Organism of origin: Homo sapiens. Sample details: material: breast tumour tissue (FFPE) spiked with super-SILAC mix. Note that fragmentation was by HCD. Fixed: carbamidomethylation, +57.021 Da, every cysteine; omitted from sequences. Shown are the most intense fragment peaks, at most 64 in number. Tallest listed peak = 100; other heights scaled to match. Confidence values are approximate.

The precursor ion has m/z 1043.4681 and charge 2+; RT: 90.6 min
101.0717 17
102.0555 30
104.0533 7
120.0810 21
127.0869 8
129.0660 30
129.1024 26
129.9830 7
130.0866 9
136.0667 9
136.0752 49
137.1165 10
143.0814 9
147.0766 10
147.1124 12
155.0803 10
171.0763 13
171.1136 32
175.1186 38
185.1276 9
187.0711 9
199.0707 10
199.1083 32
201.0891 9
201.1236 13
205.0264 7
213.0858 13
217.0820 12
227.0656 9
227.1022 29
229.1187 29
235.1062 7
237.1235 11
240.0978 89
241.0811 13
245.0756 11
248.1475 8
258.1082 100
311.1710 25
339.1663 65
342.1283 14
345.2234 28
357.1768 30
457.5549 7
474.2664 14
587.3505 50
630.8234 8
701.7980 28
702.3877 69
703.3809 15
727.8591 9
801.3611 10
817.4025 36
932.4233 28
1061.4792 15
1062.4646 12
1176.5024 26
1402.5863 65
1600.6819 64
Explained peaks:
345.2234	y3
474.2664	y4
587.3505	y5
702.3877	y6
817.4025	y7
932.4233	y8
1061.4792	y9
1176.5024	y10
1402.5863	y12
701.7980	y12^2
1600.6819	y14
258.1082	b2
357.1768	b3
240.0978	b2-H2O
241.0811	b2-NH3
339.1663	b3-H2O
102.0555	a1
171.1136	internal PT-CO
199.1083	internal PT
201.1236	internal VE-CO
217.0820	internal ED-CO
227.0656	internal ED-H2O
227.1022	internal EP
229.1187	internal VE
245.0756	internal ED
342.1283	internal PED
101.0717	imm. Q
Hits: {"EQVEPTPEDEDDDIELRG": "near certain"}
Mods: none
Monoisotopic mass: 2084.9022 Da
Precursor error: +9.3 ppm
Explained intensity: 68%
Species: Homo sapiens